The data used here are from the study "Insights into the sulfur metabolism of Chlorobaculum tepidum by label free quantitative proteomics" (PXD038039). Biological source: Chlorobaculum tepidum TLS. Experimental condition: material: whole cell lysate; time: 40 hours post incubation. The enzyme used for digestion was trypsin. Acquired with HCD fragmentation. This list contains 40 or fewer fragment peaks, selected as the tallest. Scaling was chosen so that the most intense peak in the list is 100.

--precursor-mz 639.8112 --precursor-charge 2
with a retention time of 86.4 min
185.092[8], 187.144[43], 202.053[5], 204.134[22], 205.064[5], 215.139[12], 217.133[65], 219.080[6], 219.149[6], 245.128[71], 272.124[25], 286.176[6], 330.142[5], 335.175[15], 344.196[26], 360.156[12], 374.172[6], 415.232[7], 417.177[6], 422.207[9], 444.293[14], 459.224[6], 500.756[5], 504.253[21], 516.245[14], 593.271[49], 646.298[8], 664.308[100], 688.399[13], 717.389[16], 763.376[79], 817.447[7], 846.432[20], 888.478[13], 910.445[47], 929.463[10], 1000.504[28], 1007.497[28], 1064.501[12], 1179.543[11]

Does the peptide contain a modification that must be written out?
No modification to report.

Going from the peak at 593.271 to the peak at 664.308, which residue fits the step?
A gap of 71.037 fits alanine (A), residue mass 71.037.

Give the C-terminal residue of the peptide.
K = lysine.

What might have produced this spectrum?
VGDPFVAGNSMGK
Probability correct: 99%
Next best: none

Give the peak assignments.
y2 = 204.134; y3 = 335.175; y4 = 422.207; y6 = 593.271; y7 = 664.308; y8 = 763.376; y9 = 910.445; y10 = 1007.497; y10 2+ = 504.253; y12 = 1179.543; b3 = 272.124; b5 = 516.245; y7-H2O = 646.298; internal PF-CO = 217.133; internal SM = 219.080; internal PF = 245.128; internal AGNS = 330.142; internal PFV = 344.196; internal DPF = 360.156; internal PFVA = 415.232; internal GDPF = 417.177; internal DPFV = 459.224
Another precursor seems to contribute: TIAM(ox)EGTDGLVR, 2+, precursor 639.82. Ions: b2 = 215.139; b3 = 286.176; y4 = 444.293; y7 = 717.389; y8 = 846.432; y10 = 1064.501